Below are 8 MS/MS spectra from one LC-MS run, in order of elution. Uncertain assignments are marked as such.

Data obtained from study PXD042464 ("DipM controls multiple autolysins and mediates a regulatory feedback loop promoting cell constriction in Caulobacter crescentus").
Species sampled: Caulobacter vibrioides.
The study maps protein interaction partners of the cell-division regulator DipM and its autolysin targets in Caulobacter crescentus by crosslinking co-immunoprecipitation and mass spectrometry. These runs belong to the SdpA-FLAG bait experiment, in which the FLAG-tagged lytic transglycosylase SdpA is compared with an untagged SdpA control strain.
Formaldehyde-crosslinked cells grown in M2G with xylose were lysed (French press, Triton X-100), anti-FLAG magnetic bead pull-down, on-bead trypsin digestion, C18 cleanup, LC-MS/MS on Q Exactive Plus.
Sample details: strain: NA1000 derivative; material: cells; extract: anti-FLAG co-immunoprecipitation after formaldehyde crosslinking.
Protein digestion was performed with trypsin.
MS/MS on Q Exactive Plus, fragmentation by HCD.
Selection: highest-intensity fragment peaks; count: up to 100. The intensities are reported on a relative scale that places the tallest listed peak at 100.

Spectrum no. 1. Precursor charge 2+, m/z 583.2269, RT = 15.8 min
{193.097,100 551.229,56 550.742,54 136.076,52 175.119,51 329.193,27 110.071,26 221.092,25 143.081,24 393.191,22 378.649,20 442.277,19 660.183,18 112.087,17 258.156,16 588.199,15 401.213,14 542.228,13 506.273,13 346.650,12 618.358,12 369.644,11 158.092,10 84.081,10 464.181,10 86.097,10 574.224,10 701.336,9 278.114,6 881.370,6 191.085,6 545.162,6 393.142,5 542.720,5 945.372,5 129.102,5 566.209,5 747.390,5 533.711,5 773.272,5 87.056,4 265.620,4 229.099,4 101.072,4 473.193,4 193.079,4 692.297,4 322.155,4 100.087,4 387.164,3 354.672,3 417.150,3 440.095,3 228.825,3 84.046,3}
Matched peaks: none made
Best hit: none found

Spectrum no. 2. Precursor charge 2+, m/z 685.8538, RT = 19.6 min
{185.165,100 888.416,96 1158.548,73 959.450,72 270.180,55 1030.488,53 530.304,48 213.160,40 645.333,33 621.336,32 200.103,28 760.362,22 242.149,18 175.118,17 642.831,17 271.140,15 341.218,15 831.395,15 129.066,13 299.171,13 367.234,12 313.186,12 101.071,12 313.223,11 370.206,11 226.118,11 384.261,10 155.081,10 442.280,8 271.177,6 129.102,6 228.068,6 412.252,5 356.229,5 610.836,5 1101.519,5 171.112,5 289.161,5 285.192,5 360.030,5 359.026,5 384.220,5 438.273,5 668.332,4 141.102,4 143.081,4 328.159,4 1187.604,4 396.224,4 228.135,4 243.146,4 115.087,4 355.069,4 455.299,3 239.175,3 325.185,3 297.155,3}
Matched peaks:
* 185.165 = a2
* 888.416 = y9
* 1158.548 = y13
* 959.450 = y10
* 270.180 = b3
* 1030.488 = y11
* 530.304 = y5
* 213.160 = b2
* 645.333 = y6
* 200.103 = int. GAA
* 760.362 = y7
* 242.149 = int. IGA
* 175.118 = y1
* 271.140 = int. GAAA
* 341.218 = b4
* 831.395 = y8
* 129.066 = int. GA
* 299.171 = int. AIN
* 313.186 = int. IGAA
* 101.071 = int. GA-CO
* 313.223 = a4
* 384.261 = a5
* 412.252 = b5
* 1101.519 = y12
* 171.112 = int. IG
* 289.161 = y2
* 143.081 = int. AA
* 228.135 = int. IN
* 115.087 = int. AA-CO
Best hit: VIGAAAGADDGAINR
How sure: 99%
Molecular formula: C56H95N19O21
Peptide ends: one end was not made by the enzyme

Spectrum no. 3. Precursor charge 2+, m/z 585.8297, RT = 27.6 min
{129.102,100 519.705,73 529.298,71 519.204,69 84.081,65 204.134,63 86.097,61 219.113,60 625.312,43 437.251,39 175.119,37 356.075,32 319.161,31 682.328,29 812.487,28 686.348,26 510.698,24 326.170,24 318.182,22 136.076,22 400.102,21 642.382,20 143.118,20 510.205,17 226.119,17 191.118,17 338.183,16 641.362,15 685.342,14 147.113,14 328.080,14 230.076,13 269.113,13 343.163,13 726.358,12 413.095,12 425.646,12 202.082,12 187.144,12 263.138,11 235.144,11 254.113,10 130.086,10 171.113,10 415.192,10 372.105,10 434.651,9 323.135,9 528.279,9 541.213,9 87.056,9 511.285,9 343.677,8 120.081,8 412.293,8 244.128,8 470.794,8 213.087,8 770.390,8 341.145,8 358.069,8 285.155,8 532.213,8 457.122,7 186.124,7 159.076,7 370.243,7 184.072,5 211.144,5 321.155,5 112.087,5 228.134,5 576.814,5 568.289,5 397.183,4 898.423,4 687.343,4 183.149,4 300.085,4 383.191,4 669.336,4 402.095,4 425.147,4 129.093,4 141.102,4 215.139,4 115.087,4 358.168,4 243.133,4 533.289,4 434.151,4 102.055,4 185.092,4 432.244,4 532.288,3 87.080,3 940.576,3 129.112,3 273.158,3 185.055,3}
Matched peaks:
* 129.102 = y1-H2O
* 529.298 = y5
* 84.081 = immonium K-NH3
* 204.134 = y2
* 86.097 = immonium L/I
* 319.161 = y3
* 812.487 = y8
* 326.170 = int. PLD
* 642.382 = y6
* 641.362 = b6
* 147.113 = y1
* 230.076 = b2
* 202.082 = a2
* 130.086 = y1-NH3
* 415.192 = b4
* 528.279 = b5
* 87.056 = a1
* 511.285 = y5-H2O
* 412.293 = int. KGLL
* 470.794 = y9²⁺
* 341.145 = b3-NH3
* 186.124 = y2-H2O
* 576.814 = precursor-NH3²⁺
* 397.183 = b4-H2O
* 383.191 = int. PLDG
* 358.168 = b3
* 432.244 = y4
* 940.576 = y9
Best hit: NDKGLLPLDGK with an M+1 precursor
How sure: 99%
Molecular formula: C51H88N14O17

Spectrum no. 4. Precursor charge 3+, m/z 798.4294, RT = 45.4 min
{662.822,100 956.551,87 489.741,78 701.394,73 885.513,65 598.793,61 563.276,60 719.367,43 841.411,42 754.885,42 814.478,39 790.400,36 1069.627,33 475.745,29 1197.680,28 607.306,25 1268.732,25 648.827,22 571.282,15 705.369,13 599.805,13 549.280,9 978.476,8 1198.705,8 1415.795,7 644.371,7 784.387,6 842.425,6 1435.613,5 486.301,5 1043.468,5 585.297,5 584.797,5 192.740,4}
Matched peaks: none made
Best hit: no reliable match

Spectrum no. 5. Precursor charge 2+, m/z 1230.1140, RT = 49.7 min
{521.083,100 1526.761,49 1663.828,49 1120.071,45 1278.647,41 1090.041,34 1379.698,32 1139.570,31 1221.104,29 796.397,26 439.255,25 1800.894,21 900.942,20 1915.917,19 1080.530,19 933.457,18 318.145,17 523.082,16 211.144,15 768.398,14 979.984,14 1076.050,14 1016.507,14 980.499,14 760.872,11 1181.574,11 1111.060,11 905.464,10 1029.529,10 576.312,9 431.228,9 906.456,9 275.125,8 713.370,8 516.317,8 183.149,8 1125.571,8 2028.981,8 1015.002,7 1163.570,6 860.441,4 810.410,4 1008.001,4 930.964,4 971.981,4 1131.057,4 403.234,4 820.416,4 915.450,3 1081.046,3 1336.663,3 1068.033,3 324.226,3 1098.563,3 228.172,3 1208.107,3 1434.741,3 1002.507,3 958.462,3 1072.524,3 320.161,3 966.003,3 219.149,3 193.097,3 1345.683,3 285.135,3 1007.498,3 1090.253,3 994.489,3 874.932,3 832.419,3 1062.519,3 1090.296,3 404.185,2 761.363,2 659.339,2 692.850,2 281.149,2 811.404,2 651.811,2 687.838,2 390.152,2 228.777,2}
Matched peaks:
* 1526.761 = y14
* 1663.828 = y15
* 1120.071 = y20²⁺
* 1278.647 = b11
* 1090.041 = b20²⁺
* 1379.698 = y13
* 1139.570 = b21²⁺
* 1221.104 = precursor-H2O²⁺
* 796.397 = b7
* 439.255 = int. PLLD
* 1800.894 = y16
* 900.942 = y16²⁺
* 1915.917 = y17
* 1080.530 = b9
* 933.457 = b8
* 318.145 = b3
* 211.144 = int. PL
* 1016.507 = b19²⁺
* 1181.574 = b10
* 1111.060 = y20-H2O²⁺
* 905.464 = a8
* 576.312 = int. PLLDH
* 431.228 = b4
* 275.125 = int. HH
* 713.370 = int. PLLDHH
* 183.149 = int. PL-CO
* 2028.981 = y18
* 1015.002 = y18²⁺
* 1163.570 = b10-H2O
* 1008.001 = b19-NH3²⁺
* 971.981 = b18-H2O²⁺
* 1131.057 = b21-NH3²⁺
* 403.234 = a4
* 915.450 = b8-H2O
* 1081.046 = b20-H2O²⁺
* 324.226 = int. PLL
* 1434.741 = b12
* 958.462 = y17²⁺
* 320.161 = int. TAF
* 193.097 = a2
* 285.135 = int. HF
* 1007.498 = y10-H2O
* 832.419 = y15²⁺
* 1062.519 = b9-H2O
* 659.339 = b6
* 281.149 = y2
* 390.152 = int. DHH
Best hit: GYPLLDHHFTPRPGAAETAFVY
How sure: 99%
Molecular formula: C116H163N29O31
Peptide ends: one end was not made by the enzyme

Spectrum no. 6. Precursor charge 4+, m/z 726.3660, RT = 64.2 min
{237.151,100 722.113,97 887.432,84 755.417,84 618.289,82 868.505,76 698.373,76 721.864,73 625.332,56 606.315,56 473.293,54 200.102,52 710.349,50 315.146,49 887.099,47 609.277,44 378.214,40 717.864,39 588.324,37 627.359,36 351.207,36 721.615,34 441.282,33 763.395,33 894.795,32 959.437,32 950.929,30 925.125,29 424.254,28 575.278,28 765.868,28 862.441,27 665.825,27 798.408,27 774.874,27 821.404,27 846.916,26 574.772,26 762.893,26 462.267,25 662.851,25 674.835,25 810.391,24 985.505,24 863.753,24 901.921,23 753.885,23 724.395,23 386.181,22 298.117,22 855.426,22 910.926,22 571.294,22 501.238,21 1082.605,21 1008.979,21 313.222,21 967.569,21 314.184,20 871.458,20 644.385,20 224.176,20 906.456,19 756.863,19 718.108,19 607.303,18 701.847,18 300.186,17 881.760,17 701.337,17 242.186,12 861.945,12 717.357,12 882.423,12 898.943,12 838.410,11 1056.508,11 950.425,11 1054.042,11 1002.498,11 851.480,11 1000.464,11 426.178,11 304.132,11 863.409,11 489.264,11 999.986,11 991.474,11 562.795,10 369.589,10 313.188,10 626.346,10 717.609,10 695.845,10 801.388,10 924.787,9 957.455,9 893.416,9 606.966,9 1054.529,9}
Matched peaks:
* 237.151 = y4²⁺
* 722.113 = precursor-NH3⁴⁺
* 755.417 = b6
* 618.289 = y10²⁺
* 868.505 = b7
* 721.864 = precursor-H2O⁴⁺
* 473.293 = y4
* 200.102 = int. AQ
* 710.349 = y12²⁺
* 315.146 = int. QW
* 609.277 = y10-H2O²⁺
* 378.214 = b6²⁺
* 588.324 = y5
* 627.359 = b5
* 351.207 = y6²⁺
* 441.282 = b4
* 959.437 = y17-H2O²⁺
* 424.254 = b4-NH3
* 575.278 = y9²⁺ iso1
* 765.868 = y13-H2O²⁺
* 665.825 = y11-H2O²⁺
* 774.874 = y13²⁺
* 821.404 = y21³⁺
* 574.772 = y9²⁺
* 674.835 = y11²⁺
* 810.391 = y14²⁺
* 901.921 = y16-H2O²⁺
* 386.181 = int. AQW
* 910.926 = y16²⁺
* 571.294 = y5-NH3
* 501.238 = y8²⁺
* 1082.605 = b9
* 1008.979 = y18-H2O²⁺
* 313.222 = b3
* 967.569 = b8
* 314.184 = b5²⁺
* 224.176 = b2-H2O
* 701.847 = y12-NH3²⁺
* 701.337 = y12-H2O²⁺
* 242.186 = b2
* 851.480 = b7-NH3
* 313.188 = int. IAQ
* 801.388 = y14-H2O²⁺
Best hit: KIAQWQLVDSNAEALSFFELDAARR with an aluminium ion in place of three protons (+23.958 Da) (unlocalised)
How sure: 90%

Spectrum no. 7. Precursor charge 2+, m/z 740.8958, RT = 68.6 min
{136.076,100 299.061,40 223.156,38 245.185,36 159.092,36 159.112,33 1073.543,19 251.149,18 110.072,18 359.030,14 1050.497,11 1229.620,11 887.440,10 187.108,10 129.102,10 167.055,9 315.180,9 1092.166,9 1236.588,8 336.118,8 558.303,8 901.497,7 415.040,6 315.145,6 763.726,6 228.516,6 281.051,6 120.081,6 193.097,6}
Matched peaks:
* 136.076 = immonium Y
* 245.185 = y2
* 159.092 = immonium W
* 159.112 = a2
* 1073.543 = b10
* 187.108 = b2
* 315.180 = int. WK
* 1236.588 = b11
* 336.118 = int. DGY
* 558.303 = b5
* 901.497 = b8
* 120.081 = immonium F
Best hit: SVWKGPFVDGYLL
How sure: 80%

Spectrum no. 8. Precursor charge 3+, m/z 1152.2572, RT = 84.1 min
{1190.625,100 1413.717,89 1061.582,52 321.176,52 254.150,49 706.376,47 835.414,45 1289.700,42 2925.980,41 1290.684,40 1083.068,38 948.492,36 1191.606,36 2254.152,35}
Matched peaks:
* 1190.625 = y11
* 1061.582 = y10
* 321.176 = y3
* 254.150 = b3-H2O
* 706.376 = y7
* 835.414 = y8
* 1289.700 = y12
* 1083.068 = y20²⁺
* 948.492 = y9
Best hit: LSAAGTEFTN[+0.9840]SPLPHTDIAQLVELIENGTISSK
How sure: 85%
Next best: LSAAGTEFTNSPLPHTDIAQLVELIENGTISSK with an M+1 precursor (5%)
A deamidated peptide is hard to tell from a heavier isotope of the unmodified one.
Molecular formula: C151H244N38O54